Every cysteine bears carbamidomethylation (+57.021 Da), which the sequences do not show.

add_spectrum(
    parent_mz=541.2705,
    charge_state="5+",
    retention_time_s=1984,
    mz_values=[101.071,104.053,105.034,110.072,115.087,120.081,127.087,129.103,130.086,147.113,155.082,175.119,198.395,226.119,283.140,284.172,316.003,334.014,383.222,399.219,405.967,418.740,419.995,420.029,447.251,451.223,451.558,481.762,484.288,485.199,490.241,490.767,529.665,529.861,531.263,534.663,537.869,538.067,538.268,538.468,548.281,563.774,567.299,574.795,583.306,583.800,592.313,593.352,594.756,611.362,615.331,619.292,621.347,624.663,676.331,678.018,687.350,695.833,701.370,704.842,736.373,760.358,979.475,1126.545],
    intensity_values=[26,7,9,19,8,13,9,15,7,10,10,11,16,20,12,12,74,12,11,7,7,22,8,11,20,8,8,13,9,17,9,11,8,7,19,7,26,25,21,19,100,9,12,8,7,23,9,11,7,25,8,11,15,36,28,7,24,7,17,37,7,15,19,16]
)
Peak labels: 147.11 (y1) | 284.17 (y2) | 484.29 (y4) | 621.35 (y5) | 736.37 (y6) | 979.48 (y8) | 490.24 (y8++) | 1126.55 (y9) | 563.77 (y9++) | 704.84 (y12++) | 611.36 (b6) | 383.22 (b8++) | 418.74 (b9++) | 447.25 (b10++) | 490.77 (b11++) | 548.28 (b12++) | 583.80 (b13++) | 129.10 (y1-H2O) | 130.09 (y1-NH3) | 619.29 (y10-NH3++) | 695.83 (y12-H2O++) | 760.36 (y13-NH3++) | 593.35 (b6-H2O) | 481.76 (b11-H2O++) | 574.80 (b13-H2O++) | 537.87 (precursor-NH3^5) | 676.33 (precursor++++) | 127.09 (PG-CO internal) | 155.08 (PG internal) | 226.12 (PQ internal) | 283.14 (QGP internal) | 485.20 (PGAGSD internal) | 101.07 (immonium Q) | 110.07 (immonium H) | 120.08 (immonium F) | 538.07 (precursor-NH3^5 isotope) | 538.27 (precursor-NH3^5 2nd isotope) | 538.47 (precursor-NH3^5 3rd isotope)
Sequences that fit:
#1 RKAPASPGAGSDAQGPQFGWDHSLHK (0.99)
Mods: none
Chemical formula: C118H176N38O36
Theoretical neutral mass: 2701.3109 Da
Precursor error: +1.9 ppm

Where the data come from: organism=Homo sapiens. Sample conditions: strain: HEK293; material: cells; fraction: 01. Proteins were subjected to digestion with trypsin. The data were collected using HCD fragmentation.